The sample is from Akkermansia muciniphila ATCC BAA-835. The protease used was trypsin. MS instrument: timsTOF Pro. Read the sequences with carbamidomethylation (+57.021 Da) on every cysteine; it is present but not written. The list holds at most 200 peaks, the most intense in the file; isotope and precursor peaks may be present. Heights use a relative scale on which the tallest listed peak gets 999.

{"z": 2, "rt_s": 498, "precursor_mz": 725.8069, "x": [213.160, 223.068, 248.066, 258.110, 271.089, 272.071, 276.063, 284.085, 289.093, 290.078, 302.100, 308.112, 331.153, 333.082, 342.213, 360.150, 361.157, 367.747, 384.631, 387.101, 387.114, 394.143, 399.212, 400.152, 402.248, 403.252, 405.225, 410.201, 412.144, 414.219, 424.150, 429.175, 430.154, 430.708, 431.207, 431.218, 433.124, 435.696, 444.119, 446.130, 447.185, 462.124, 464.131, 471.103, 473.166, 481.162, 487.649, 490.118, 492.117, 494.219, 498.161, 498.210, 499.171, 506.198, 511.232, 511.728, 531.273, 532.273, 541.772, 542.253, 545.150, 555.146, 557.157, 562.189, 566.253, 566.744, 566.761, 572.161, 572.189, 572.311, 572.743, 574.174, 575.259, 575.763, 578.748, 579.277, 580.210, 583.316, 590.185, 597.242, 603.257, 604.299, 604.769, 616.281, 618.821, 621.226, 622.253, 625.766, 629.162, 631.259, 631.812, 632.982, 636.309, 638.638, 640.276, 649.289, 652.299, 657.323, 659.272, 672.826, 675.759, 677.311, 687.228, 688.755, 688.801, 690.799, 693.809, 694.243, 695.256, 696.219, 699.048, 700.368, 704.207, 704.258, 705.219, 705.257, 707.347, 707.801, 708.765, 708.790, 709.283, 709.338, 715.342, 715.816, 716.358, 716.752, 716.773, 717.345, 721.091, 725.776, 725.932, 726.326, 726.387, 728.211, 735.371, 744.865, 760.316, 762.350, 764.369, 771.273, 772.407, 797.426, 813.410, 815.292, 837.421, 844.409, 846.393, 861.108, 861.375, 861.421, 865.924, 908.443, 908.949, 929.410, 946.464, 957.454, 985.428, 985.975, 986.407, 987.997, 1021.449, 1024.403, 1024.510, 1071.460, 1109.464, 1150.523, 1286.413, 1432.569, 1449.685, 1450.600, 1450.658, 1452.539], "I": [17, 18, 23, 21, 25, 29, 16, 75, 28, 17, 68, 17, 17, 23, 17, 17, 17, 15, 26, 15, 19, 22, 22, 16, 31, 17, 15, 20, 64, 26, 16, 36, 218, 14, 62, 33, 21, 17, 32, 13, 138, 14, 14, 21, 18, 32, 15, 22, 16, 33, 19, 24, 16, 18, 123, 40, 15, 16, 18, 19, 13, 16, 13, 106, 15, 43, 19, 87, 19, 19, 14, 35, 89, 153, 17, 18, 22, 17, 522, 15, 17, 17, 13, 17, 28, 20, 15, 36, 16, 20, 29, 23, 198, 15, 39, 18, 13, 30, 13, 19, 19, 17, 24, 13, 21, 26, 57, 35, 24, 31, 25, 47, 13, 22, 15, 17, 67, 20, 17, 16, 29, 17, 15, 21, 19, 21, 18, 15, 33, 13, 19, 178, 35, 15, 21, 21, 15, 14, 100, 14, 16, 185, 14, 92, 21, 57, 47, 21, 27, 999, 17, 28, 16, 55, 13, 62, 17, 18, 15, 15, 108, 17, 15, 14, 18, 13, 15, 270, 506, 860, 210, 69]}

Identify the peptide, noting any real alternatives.
- DGEQCPGASM[+15.9949]NLR (0.99)

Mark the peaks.
284.085	b3-H2O
302.100	b3
399.212	y8-CH4SO(2+)
402.248	y3
403.252	y3+i
412.144	b4-H2O
430.154	b4
431.218	y8(2+)
511.232	y9(2+)
562.189	a5
566.253	y10-H2O(2+)
566.744	y10-NH3(2+)
572.311	y5-CH4SO
575.259	y10(2+)
590.185	b5
631.259	y11-NH3(2+)
636.309	y5
687.228	b6
700.368	y7-CH4SO
707.347	y6
764.369	y7
797.426	y8-CH4SO
815.292	b8
861.421	y8
957.454	y9-CH4SO
1021.449	y9
1450.600	p

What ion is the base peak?
That's y8 at m/z 861.421, in other words the last 8 residues (PGASMNLR), charge 1+.

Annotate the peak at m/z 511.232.
What appears at m/z 511.232 is y9(2+), namely the last 9 residues (CPGASMNLR), charge 2+.

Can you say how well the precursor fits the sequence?
m/z (calc) = 725.8061; error = +1.1 ppm.